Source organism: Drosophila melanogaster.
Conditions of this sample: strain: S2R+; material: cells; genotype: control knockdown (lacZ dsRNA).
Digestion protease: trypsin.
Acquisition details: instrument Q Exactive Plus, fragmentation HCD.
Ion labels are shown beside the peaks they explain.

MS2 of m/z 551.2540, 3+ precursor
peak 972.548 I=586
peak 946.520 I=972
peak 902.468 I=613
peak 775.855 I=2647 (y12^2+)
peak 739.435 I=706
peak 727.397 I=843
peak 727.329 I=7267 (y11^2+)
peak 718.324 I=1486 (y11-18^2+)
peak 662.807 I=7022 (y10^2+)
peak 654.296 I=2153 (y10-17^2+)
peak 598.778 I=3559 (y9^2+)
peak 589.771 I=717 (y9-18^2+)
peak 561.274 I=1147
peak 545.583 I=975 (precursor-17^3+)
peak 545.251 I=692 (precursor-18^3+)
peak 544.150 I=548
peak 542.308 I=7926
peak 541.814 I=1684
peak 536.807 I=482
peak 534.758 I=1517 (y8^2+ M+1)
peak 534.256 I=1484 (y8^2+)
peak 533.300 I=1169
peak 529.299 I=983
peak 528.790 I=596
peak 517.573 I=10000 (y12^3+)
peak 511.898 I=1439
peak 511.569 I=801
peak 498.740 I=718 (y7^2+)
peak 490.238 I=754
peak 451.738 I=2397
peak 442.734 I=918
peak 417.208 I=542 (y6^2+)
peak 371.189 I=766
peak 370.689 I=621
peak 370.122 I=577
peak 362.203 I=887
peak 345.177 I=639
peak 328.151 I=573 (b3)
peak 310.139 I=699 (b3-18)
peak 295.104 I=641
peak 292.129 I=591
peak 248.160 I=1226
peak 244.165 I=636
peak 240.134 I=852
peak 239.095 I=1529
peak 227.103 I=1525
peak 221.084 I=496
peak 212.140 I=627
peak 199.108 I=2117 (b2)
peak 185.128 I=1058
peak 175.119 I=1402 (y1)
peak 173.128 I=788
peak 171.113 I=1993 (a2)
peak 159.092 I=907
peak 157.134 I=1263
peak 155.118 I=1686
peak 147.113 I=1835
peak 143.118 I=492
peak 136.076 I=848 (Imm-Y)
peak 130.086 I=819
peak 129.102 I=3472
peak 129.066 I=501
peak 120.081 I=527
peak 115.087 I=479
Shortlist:
* TPEQEAYENQMRR - 0.99
PTMs: none | Calculated mass: 1650.7420 Da | Share of listed intensity explained: 49% | Bond coverage: 8 of 12 | Protein: glycogenin glucosyltransferase (Gyg, A0A0B4LFW5) | Residues the ladder does not order: E8-R12